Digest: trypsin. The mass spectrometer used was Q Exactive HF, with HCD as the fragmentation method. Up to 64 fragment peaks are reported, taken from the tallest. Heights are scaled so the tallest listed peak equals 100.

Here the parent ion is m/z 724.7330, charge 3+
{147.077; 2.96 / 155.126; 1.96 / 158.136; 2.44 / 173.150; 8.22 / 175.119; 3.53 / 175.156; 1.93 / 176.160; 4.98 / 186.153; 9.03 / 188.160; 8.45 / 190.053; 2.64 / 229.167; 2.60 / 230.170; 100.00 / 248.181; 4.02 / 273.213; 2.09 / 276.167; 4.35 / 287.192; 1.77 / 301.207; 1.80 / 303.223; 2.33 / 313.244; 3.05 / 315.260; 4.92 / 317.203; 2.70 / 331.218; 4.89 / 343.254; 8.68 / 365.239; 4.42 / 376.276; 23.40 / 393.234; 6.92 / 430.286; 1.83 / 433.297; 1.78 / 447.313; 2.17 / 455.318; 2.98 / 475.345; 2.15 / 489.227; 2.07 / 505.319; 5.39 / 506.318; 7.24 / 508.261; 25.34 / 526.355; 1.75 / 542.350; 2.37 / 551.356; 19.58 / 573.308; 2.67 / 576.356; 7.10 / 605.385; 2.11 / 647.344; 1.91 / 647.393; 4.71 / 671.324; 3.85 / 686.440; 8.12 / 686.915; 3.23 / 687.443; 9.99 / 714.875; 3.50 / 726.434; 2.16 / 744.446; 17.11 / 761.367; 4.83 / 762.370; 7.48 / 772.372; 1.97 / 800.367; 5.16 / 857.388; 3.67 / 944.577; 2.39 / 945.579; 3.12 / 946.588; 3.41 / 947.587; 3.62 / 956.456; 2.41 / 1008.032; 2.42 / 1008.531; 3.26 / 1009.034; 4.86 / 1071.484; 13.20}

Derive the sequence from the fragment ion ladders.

The precursor sits at m/z 724.7330 with charge 3+, so the neutral mass is 2171.177 Da.

y series, read from the C-terminus, starting from water plus a proton (19.018):
y1 376.276: +357.258 = K(+229.16)
y2 505.319: +129.043 = E
y3 576.356: +71.037 = A
y4 647.393: +71.037 = A
y5 744.446: +97.053 = P
Going from the last y ion to the whole peptide (MH+): 1427.74 = a gap, left open

With a proton (1.007) as the starting point, the b ladder from the N-terminus reads:
b1 393.234: +392.227 = Y with the terminal +229.16
b2 508.261: +115.027 = D
b3 671.324: +163.063 = Y
b4 800.367: +129.043 = E
b5 857.388: +57.021 = G
b6 956.456: +99.068 = V
b7 1071.484: +115.028 = D

Given the precursor mass, the b ion at 1071.484 and the y ion at 744.446 break bonds that are 357.26 apart: K(+229.16)

The peptide that matches is [TMT6plex]-YDYEGVDK[TMT6plex]PAAEK[TMT6plex], with a calculated mass of 2171.172 Da.

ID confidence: near certain
Explained peaks:
cleaved tag	230.170
a1	365.239
y1	376.276
b1	393.234
y2	505.319
b2	508.261
internal-K[TMT6plex]PA	526.355
y6-H2O^2	542.350
y6^2	551.356
y3	576.356
y4	647.393
b3	671.324
y9^2	686.915
b8^2	714.875
y5-H2O	726.434
y5	744.446
a4	772.372
b4	800.367
b5	857.388
b6	956.456
b7	1071.484